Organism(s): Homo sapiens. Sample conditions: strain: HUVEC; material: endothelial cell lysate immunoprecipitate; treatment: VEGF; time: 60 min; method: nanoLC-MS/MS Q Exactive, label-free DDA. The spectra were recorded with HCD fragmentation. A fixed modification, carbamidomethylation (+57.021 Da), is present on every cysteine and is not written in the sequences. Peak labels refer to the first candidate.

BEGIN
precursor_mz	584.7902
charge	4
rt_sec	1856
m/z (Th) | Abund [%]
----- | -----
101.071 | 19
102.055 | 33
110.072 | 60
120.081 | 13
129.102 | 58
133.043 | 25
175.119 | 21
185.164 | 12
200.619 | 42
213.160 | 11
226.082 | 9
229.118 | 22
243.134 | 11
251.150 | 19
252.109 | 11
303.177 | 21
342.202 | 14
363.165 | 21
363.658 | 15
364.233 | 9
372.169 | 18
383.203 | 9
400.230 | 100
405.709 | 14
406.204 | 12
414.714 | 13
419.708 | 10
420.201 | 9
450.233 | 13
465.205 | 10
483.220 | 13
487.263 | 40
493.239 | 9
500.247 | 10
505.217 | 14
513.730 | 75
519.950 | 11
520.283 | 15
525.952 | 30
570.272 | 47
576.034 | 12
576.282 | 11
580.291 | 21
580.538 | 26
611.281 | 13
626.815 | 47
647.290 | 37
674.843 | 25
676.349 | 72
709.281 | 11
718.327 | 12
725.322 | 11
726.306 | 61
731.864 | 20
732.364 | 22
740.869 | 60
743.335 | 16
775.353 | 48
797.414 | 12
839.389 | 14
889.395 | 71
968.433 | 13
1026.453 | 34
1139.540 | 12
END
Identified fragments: 175.119 (y1 +R) | 303.177 (y3 +GA) | 400.230 (y4 +P) | 200.619 (y4^2) | 487.263 (y5 +S) | 647.290 (y6 +C) | 718.327 (y7 +A) | 775.353 (y8 +G) | 889.395 (y9 +N) | 1026.453 (y10 +H) | 513.730 (y10^2) | 1139.540 (y11 +L) | 570.272 (y11^2) | 626.815 (y12^2 +I) | 676.349 (y13^2 +V) | 740.869 (y14^2 +E) | 797.414 (y15^2 +L) | 500.247 (b4) | 743.335 (b6 +QD) | 372.169 (b6^2) | 383.203 (y4-NH3) | 505.217 (y10-NH3^2) | 731.864 (y14-H2O^2) | 732.364 (y14-NH3^2) | 226.082 (b2-NH3) | 483.220 (b4-NH3) | 611.281 (b5-NH3) | 725.322 (b6-H2O) | 726.306 (b6-NH3) | 363.165 (b6-H2O^2) | 363.658 (b6-NH3^2) | 839.389 (b7-NH3) | 419.708 (b7-H2O^2) | 420.201 (b7-NH3^2) | 968.433 (b8-NH3) | 101.071 (a1) | 580.291 (precursor-H2O^4) | 580.538 (precursor-NH3^4) | 185.164 (internal VI-CO) | 213.160 (internal VI) | 229.118 (internal DL) | 243.134 (internal LE) | 251.150 (internal LH) | 252.109 (internal HN) | 342.202 (internal LEV) | 364.233 (internal ILH) | 102.055 (E immonium) | 110.072 (H immonium) | 133.043 (C(cam) immonium)
Candidate: QNKEQDLEVILHNGACSPGAR
Assignment confidence: 0.99
Modified residues: only the fixed ones | Chemical formula: C96H158N32O34S | Calculated monoisotopic mass: 2335.1339 Da | Error: -0.9 ppm | Bonds covered: 15 of 20